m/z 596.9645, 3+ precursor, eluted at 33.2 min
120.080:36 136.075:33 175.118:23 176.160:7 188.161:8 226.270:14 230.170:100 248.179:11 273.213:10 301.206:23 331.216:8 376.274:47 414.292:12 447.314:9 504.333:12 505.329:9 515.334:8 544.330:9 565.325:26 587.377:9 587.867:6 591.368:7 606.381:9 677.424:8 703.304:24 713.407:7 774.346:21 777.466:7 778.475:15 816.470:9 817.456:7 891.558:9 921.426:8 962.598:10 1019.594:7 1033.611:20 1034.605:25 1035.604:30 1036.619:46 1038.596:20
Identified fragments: 376.274 y1 +K(+229.16); 504.333 y2 +Q; 591.368 y3 +S; 703.304 b4; 774.346 b5 +A; 921.426 b6 +F; 120.080 Imm-F; 136.075 Imm-Y; 230.170 whole tag
Peptide: (+229.16)-DNEDAFYNSQK(+229.16) - 99%
Chemical formula: C72[13C]8H119N17[15N]2O27
Theoretical neutral mass: 1787.8732 Da
Precursor mass error: -0.8 ppm
Matched intensity: 41%
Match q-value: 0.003
Protein: TBC1 domain family member 4 (TBC1D4, O60343)
Precursor neutral mass: 1787.872 Da
Residues the ladder does not order: D1-D4, Y7-N8

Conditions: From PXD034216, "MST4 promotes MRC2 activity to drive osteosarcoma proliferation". The biological material was derived from Homo sapiens. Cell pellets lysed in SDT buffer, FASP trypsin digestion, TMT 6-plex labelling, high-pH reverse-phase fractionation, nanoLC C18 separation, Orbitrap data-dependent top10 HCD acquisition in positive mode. Sample conditions: strain: SaOS-2; material: osteosarcoma cells; tmt mix: MST4 overexpression and empty vector control, three replicates each. Protease for the digest: trypsin. Peptides were fragmented with HCD and the spectra were recorded on Orbitrap Fusion.